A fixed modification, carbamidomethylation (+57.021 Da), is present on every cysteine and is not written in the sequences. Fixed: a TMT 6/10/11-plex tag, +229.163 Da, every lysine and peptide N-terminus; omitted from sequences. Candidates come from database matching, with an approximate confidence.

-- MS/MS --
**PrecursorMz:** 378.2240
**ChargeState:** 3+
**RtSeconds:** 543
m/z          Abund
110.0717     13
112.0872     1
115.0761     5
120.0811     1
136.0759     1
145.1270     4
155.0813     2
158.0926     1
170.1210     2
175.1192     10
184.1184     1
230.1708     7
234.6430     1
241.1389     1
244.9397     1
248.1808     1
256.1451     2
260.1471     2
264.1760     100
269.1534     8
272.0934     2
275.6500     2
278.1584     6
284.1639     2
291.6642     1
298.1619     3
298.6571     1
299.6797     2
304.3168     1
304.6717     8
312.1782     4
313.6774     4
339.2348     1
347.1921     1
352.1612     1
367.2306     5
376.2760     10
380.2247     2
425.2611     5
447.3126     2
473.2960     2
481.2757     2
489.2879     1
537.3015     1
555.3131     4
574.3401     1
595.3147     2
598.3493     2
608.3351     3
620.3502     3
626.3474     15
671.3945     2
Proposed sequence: HNNLLHR
Reliability: almost certain, 99%
Could also be: n/a
Modified residues: only the fixed ones | Chemical formula: C46[13C]4H82N17[15N]O12 | Calculated mass: 1131.6464 Da | Error: +3.3 ppm | Explained intensity: 21% | Backbone bonds with an ion: 6 of 6 | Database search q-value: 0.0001
Fragment matches: 110.0717 = imm(H); 175.1192 = y1; 230.1708 = cleaved tag; 425.2611 = y3; 367.2306 = b1; 312.1782 = y2; 298.1619 = b3^2; 481.2757 = b2; 595.3147 = b3; 184.1184 = b1^2; 339.2348 = a1; 241.1389 = b2^2; 112.0872 = imm(R-17); 158.0926 = y1-17

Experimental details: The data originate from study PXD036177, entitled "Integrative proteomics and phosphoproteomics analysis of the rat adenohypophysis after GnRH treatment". Sample species: Rattus norvegicus. Conditions of this sample: material: adenohypophysis; multiplexed conditions: negative control and GnRH (gonadorelin) treated. The sample was digested using trypsin. The fragmentation method was HCD, and the measurements were made on Q Exactive HF.